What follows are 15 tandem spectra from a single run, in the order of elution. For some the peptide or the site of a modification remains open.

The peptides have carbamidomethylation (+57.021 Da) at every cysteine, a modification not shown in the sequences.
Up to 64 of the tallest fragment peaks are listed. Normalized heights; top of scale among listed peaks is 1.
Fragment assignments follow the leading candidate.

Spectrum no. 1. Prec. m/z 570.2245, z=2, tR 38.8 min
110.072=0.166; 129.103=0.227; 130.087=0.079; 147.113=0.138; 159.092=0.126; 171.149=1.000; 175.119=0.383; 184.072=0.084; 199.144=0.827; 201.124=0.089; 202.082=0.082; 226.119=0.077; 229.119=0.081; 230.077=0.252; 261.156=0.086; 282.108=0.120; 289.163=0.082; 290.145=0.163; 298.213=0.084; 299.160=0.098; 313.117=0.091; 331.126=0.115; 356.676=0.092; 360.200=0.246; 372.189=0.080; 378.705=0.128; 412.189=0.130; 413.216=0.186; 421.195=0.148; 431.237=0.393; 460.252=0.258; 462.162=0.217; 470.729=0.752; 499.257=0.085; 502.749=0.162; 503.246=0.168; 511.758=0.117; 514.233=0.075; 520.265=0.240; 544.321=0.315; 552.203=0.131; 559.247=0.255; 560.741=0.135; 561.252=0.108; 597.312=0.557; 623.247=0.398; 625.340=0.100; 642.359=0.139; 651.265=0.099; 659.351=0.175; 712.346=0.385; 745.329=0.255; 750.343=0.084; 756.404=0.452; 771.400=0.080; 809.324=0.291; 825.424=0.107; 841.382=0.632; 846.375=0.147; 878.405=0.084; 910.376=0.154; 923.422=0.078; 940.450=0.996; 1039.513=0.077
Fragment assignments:
mz,ion
175.119,y1 +R
290.145,y2 +D
552.203,y4 +M(+15.99)D
623.247,y5 +A
809.324,y6 +W
910.376,y7 +T
230.077,b2 +ND
331.126,b3 +T
559.247,y5-CH4SO
745.329,y6-CH4SO
846.375,y7-CH4SO
313.117,b3-H2O
202.082,a2
159.092,W immonium
Assignment: NDTWAM(+15.99)DDR
P(correct): 95%
Mods: oxidation on M6
Precursor error: -0.4 ppm
Explained intensity: 20%
Residues the ladder does not order: N1-D2, M6-D7

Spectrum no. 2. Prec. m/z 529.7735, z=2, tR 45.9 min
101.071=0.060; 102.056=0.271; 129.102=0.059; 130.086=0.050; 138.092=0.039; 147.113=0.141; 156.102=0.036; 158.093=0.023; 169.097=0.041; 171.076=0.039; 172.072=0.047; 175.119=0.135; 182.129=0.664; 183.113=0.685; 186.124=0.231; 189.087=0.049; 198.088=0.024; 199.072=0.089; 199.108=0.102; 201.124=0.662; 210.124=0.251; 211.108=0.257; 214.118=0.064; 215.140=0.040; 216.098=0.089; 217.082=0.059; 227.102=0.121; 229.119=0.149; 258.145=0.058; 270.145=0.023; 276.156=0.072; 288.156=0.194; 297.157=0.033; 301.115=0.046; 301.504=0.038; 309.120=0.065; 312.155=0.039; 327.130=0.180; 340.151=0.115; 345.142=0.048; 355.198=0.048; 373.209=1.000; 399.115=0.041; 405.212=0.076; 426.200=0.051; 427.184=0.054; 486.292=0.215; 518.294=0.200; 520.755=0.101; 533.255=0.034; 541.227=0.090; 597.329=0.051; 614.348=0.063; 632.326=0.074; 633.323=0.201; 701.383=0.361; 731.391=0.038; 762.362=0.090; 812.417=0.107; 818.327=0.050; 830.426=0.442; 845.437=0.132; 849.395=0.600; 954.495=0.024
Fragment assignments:
mz,ion
147.113,y1 +K
276.156,y2 +E
373.209,y3 +P
486.292,y4 +L
614.348,y5 +Q
701.383,y6 +S
830.426,y7 +E
229.119,b2 +EV
129.102,y1-H2O
130.086,y1-NH3
258.145,y2-H2O
355.198,y3-H2O
597.329,y5-NH3
812.417,y7-H2O
211.108,b2-H2O
340.151,b3-H2O
427.184,b4-H2O
102.056,a1
201.124,a2
189.087,int. ES-CO
198.088,int. SQ-H2O
199.072,int. ES-H2O
199.108,int. PE-CO
216.098,int. SQ
217.082,int. ES
227.102,int. PE
327.130,int. ESQ-H2O
345.142,int. ESQ
101.071,Q immonium
Assignment: EVESQLPEK
P(correct): 99%
Mods: none
Precursor error: +3.1 ppm
Explained intensity: 52%
Residues the ladder does not order: E1-V2
Probably co-isolated: NVNVVEQEK (2+, m/z 529.78): b2 214.118, y4 533.255, y5 632.326, y6 731.391, y7 845.437

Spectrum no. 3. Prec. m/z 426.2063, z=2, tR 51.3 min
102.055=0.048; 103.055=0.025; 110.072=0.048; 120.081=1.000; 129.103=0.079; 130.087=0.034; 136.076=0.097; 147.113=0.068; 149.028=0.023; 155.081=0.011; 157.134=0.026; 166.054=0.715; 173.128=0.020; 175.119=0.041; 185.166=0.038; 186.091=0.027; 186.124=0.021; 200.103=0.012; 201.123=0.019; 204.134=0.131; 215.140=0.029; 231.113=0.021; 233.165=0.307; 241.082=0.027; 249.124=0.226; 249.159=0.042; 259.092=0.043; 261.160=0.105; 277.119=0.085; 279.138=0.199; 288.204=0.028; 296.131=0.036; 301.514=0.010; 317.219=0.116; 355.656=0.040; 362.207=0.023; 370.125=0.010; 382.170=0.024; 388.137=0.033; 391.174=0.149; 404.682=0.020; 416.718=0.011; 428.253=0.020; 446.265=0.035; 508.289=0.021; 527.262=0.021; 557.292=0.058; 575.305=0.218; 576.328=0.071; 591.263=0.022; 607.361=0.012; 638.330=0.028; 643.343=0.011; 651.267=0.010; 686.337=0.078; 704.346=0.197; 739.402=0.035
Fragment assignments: none
Assignment: unassigned

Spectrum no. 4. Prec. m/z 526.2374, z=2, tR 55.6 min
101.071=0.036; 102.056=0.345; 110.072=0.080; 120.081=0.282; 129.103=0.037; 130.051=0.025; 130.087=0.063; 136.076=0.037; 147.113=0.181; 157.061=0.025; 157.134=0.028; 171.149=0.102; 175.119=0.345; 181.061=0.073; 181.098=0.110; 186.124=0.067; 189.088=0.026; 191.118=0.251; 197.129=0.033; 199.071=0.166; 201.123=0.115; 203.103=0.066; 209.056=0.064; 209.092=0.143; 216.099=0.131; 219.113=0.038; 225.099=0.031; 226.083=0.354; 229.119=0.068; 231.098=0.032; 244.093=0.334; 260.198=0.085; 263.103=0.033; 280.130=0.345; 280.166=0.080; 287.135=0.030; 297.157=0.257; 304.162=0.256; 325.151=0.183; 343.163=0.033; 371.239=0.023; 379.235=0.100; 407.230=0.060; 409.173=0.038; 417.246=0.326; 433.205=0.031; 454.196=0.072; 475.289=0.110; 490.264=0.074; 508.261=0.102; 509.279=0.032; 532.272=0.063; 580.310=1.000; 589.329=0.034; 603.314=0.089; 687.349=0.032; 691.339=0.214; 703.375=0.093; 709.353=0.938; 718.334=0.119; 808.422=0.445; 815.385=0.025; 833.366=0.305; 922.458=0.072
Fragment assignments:
mz,ion
175.119,y1 +R
304.162,y2 +E
433.205,y3 +E
532.272,y4 +V
603.314,y5 +A
718.334,y6 +D
833.366,y7 +D
219.113,b2 +AF
287.135,y2-NH3
191.118,a2
102.056,E immonium
120.081,F immonium
Assignment: AFDDAVEER
P(correct): 98%
Mods: none
Precursor error: -1.5 ppm
Explained intensity: 23%
Residues the ladder does not order: A1-F2

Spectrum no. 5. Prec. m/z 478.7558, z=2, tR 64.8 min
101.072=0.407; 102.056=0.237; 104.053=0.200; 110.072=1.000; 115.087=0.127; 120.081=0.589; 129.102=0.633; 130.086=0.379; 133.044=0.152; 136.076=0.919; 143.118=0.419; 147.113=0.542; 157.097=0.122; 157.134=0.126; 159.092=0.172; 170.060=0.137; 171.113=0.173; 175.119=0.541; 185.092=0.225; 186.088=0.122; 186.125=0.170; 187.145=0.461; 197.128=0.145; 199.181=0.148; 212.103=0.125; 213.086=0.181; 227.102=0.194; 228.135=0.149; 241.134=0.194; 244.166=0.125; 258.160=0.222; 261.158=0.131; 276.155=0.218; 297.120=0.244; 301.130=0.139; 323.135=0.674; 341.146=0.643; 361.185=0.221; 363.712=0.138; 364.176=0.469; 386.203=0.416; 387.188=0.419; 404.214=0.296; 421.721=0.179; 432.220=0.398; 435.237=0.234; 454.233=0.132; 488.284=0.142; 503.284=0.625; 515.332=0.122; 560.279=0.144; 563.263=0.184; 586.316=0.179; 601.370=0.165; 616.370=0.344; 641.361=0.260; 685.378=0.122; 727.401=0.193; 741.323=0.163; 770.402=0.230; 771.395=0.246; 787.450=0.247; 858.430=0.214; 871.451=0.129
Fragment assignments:
mz,ion
147.113,y1 +K
276.155,y2 +E
404.214,y3 +Q
503.284,y4 +V
616.370,y5 +L
213.086,b2 +(-17.03)-QT
341.146,b3 +Q
454.233,b4 +L
129.102,y1-H2O
130.086,y1-NH3
386.203,y3-H2O
387.188,y3-NH3
727.401,y6-NH3
363.712,y6-H2O²⁺
323.135,b3-H2O
185.092,a2
101.072,Q immonium
102.056,E immonium
Assignment: (-17.03)-QTQLVQEK
P(correct): 95%
Mods: cyclisation to pyroglutamate on the N-terminus
Precursor error: -0.4 ppm
Explained intensity: 37%
Residues the ladder does not order: Q1-T2

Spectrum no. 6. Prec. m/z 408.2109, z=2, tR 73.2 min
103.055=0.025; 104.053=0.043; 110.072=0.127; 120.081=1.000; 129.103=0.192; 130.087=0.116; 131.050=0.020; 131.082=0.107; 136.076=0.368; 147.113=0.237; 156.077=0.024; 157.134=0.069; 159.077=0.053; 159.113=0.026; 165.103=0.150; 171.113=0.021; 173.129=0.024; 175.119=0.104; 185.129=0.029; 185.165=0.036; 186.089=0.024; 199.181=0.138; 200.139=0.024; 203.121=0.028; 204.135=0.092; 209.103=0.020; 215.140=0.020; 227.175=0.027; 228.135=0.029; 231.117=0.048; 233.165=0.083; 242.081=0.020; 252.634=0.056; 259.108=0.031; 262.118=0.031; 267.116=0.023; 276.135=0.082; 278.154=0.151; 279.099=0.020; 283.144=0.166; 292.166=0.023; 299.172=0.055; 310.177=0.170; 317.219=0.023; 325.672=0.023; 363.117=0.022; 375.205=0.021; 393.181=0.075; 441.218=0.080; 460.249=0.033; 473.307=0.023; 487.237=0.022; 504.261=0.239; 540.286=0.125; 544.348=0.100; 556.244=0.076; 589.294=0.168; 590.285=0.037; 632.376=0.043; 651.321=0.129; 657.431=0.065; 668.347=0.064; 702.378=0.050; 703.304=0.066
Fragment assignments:
mz,ion
147.113,y1 +K
310.177,y2 +Y
441.218,y3 +M
540.286,y4 +V
668.347,y6 +GA
276.135,b3 +FGA
375.205,b4 +V
129.103,y1-H2O
130.087,y1-NH3
292.166,y2-H2O
651.321,y6-NH3
171.113,int. AV
203.121,int. VM-CO
228.135,int. GAV
231.117,int. VM
104.053,M immonium
120.081,F immonium
136.076,Y immonium
Assignment: FGAVMYK
P(correct): 85%
Mods: none
Precursor error: +3.1 ppm
Explained intensity: 49%
Residues the ladder does not order: G2-A3

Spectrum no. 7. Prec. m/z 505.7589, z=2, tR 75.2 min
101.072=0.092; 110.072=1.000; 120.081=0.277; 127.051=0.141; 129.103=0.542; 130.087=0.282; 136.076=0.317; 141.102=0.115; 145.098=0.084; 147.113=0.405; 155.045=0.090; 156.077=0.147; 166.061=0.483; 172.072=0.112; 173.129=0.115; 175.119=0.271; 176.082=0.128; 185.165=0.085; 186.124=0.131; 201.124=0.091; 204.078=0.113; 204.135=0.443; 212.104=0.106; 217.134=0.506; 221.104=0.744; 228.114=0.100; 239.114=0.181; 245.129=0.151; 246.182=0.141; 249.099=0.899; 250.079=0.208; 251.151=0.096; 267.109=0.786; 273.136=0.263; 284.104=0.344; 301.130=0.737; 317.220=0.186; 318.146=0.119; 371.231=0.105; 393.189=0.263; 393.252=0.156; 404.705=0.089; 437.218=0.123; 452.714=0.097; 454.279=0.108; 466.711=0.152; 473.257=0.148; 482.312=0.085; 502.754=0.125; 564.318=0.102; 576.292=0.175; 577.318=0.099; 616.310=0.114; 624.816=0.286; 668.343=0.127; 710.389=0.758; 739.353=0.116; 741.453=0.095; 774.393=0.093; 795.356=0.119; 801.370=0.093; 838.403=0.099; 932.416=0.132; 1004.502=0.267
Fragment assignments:
mz,ion
147.113,y1 +K
246.182,y2 +V
393.252,y3 +F
710.389,y6 +PGY
301.130,b2 +YH
129.103,y1-H2O
130.087,y1-NH3
273.136,a2
318.146,int. PGY
110.072,H immonium
120.081,F immonium
136.076,Y immonium
Assignment: YHPGYFVK
P(correct): 60%

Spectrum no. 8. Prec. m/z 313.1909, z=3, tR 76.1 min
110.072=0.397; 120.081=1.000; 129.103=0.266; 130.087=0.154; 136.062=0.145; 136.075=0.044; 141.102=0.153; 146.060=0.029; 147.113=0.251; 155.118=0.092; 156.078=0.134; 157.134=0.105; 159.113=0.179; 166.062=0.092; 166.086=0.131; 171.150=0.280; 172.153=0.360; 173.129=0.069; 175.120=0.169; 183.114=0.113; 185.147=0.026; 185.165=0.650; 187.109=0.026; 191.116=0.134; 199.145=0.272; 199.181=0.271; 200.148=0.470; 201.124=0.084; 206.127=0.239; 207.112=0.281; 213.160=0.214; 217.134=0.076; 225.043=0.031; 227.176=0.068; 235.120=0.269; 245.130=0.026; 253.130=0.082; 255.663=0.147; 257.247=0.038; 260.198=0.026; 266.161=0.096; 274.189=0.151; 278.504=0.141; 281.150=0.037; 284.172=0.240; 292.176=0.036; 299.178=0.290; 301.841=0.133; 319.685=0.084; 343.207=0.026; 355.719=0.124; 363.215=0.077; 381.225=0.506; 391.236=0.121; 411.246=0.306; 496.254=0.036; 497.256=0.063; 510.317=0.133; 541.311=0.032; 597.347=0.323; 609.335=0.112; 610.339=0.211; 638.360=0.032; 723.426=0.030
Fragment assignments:
mz,ion
175.120,y1 +R
274.189,y2 +V
411.246,y3 +H
206.127,y3²⁺
510.317,y4 +V
255.663,y4²⁺
597.347,y5 +S
299.178,y5²⁺
355.719,y6²⁺ +L
110.072,H immonium
Assignment: NILSVHVR
P(correct): 95%
Mods: none
Precursor error: +0.4 ppm
Explained intensity: 21%
Residues the ladder does not order: N1-I2

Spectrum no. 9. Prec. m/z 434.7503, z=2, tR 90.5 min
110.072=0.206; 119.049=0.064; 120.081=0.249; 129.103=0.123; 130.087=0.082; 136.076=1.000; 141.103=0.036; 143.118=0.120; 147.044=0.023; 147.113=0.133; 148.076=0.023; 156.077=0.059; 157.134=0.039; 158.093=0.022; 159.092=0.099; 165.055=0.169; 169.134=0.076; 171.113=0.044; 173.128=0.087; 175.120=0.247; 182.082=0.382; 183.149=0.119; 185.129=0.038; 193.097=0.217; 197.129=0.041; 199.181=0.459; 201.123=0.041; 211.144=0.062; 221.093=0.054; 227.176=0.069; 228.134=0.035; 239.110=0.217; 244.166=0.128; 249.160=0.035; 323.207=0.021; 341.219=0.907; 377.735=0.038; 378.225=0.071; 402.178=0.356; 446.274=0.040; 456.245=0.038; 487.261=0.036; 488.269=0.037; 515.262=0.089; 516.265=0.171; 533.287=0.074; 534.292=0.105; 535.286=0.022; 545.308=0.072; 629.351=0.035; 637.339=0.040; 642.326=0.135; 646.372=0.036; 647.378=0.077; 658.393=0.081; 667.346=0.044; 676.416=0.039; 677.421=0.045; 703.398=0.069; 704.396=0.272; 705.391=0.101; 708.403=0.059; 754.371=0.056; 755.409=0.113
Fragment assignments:
mz,ion
147.113,y1 +K
244.166,y2 +P
341.219,y3 +P
456.245,y4 +D
642.326,y5 +W
755.409,y6 +I
227.176,b2 +II
129.103,y1-H2O
130.087,y1-NH3
323.207,y3-H2O
199.181,a2
159.092,W immonium
Assignment: IIWDPPK
P(correct): 95%
Mods: none
Precursor error: +0.7 ppm
Explained intensity: 29%
Residues the ladder does not order: none

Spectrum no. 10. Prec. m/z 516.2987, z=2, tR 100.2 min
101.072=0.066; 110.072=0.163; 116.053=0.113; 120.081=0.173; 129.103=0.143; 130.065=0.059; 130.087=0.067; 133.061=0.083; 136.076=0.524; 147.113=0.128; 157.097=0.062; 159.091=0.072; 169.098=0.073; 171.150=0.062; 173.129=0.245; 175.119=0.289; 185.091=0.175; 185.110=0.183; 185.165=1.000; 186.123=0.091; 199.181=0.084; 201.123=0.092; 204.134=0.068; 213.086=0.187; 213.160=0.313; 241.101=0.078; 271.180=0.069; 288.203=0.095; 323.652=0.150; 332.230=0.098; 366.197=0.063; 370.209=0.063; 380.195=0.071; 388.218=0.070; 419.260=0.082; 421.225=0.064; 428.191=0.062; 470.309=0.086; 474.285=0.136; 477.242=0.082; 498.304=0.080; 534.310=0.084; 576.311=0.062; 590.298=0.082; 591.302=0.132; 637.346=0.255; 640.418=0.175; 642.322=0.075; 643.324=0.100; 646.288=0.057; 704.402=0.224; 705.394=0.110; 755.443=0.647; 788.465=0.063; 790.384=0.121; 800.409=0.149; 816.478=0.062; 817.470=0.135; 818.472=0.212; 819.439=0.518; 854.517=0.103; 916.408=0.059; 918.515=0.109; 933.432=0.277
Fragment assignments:
mz,ion
175.119,y1 +R
421.225,y3 +VM(+15.99)
534.310,y4 +L
704.402,y6 +GL
819.439,y7 +D
918.515,y8 +V
213.160,b2 +IV
470.309,y4-CH4SO
640.418,y6-CH4SO
755.443,y7-CH4SO
185.165,a2
Assignment: IVDGLLVM(+15.99)R
P(correct): 85%
Mods: oxidation on M8
Precursor error: -1.6 ppm
Explained intensity: 36%
Residues the ladder does not order: G4-L5, V7-M8

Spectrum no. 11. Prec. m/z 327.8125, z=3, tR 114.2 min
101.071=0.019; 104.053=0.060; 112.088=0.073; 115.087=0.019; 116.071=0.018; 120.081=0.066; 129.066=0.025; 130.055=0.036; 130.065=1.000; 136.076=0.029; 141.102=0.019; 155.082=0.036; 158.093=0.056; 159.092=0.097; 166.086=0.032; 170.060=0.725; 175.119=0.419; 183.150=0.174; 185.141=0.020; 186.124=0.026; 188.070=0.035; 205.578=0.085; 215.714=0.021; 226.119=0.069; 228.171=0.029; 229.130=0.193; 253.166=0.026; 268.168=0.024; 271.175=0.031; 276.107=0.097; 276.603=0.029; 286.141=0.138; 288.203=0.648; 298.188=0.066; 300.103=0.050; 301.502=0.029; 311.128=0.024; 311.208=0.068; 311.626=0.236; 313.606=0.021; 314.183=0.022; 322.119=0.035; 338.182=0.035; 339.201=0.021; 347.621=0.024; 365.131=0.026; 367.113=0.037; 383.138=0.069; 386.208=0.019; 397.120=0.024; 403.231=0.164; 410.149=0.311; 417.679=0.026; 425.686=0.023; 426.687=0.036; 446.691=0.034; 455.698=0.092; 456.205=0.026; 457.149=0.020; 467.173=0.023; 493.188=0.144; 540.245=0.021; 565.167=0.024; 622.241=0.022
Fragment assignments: none
Assignment: unassigned

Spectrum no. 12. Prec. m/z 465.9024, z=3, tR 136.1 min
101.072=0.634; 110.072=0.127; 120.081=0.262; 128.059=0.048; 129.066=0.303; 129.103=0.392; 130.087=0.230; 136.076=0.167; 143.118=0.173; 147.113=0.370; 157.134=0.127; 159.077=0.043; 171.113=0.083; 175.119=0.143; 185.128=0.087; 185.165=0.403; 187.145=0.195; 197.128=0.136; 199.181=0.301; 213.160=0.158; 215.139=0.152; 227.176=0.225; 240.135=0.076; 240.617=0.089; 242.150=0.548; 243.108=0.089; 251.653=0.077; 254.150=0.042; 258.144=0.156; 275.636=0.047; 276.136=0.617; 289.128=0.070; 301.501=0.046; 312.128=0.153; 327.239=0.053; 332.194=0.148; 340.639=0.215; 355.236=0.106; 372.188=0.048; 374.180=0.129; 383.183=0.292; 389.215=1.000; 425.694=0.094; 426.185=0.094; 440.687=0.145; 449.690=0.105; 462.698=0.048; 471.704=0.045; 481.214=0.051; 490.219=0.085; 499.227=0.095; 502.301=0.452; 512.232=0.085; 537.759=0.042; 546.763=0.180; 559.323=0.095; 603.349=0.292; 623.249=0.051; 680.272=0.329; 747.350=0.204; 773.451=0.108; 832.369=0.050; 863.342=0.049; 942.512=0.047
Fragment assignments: none
Assignment: unidentified

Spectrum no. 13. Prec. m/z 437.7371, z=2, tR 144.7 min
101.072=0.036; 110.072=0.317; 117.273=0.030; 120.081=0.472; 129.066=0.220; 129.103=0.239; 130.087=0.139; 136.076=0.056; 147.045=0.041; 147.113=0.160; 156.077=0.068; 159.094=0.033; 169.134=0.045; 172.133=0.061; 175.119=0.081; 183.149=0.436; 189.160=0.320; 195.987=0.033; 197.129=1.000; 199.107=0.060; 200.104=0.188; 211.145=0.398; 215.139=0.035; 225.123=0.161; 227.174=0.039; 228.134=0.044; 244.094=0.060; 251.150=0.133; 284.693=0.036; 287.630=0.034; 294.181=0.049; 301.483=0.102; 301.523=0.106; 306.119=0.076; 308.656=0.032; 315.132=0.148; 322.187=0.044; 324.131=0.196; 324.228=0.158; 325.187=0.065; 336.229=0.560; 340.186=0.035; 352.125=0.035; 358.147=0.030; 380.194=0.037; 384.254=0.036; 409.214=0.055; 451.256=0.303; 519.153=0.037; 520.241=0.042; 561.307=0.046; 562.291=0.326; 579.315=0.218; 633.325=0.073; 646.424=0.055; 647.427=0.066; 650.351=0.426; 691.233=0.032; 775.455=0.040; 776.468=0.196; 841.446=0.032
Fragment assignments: none
Assignment: unassigned

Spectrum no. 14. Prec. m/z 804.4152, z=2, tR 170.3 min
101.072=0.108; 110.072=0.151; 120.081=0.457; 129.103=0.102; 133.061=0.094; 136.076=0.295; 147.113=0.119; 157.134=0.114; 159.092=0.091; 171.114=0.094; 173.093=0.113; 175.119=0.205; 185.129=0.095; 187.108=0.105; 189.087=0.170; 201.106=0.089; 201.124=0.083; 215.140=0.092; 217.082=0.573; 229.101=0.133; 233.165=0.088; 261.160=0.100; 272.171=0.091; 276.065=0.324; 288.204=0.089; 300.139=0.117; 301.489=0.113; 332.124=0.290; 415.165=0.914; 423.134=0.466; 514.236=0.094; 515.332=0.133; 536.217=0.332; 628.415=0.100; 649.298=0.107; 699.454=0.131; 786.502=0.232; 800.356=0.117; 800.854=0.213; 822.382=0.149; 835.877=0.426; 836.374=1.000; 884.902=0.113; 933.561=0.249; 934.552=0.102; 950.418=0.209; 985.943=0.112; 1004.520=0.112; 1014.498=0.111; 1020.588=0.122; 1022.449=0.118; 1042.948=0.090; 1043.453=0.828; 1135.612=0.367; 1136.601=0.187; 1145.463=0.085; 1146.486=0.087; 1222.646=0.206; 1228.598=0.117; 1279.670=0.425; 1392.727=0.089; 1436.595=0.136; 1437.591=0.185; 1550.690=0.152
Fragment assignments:
mz,ion
175.119,y1 +R
288.204,y2 +L
515.332,y4 +NL
628.415,y5 +I
699.454,y6 +A
933.561,y8 +FS
1020.588,y9 +S
217.082,b2 +SE
189.087,a2
120.081,F immonium
Assignment: SELGSNSFSAINLLR
P(correct): 85%
Mods: none
Precursor error: -9.7 ppm
Explained intensity: 17%
Residues the ladder does not order: S1-E2, L3-N6, F8-S9, N12-L13

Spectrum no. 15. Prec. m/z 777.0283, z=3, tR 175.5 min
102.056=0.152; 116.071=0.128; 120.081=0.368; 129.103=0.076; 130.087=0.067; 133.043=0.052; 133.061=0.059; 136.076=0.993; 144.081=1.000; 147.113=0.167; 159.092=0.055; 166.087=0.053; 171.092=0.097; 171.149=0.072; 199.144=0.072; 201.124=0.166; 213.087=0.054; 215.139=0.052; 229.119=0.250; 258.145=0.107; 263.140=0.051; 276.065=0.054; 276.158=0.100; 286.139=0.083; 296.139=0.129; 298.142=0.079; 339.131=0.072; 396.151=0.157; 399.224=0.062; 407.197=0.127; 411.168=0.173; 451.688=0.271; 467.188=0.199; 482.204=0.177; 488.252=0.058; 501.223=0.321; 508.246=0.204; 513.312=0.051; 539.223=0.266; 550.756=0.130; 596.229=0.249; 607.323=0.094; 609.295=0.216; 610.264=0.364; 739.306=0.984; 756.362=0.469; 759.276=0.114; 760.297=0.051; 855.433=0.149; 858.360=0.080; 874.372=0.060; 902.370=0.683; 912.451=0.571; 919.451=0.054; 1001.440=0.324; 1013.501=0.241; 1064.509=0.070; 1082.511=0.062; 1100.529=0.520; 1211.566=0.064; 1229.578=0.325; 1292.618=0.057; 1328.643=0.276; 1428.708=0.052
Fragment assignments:
mz,ion
147.113,y1 +K
276.158,y2 +E
550.756,y10²⁺
1082.511,b10
1229.578,b11 +F
129.103,y1-H2O
130.087,y1-NH3
258.145,y2-H2O
1064.509,b10-H2O
1211.566,b11-H2O
102.056,E immonium
120.081,F immonium
Assignment: IPQNKDANSNFSTNSNSFSEK
P(correct): 20%
Competing matches: QAQQSQWGSKYALNENMSMK (20%)
More than one peptide fits the precursor and some of the fragments.

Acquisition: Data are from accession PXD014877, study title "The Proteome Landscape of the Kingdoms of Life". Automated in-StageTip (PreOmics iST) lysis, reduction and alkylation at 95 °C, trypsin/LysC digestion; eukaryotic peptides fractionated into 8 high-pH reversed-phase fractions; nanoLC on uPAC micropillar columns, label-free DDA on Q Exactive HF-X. Sample conditions: organism: Gallus gallus; fraction: high-pH fraction 7. Protease: trypsin. Fragmented by HCD.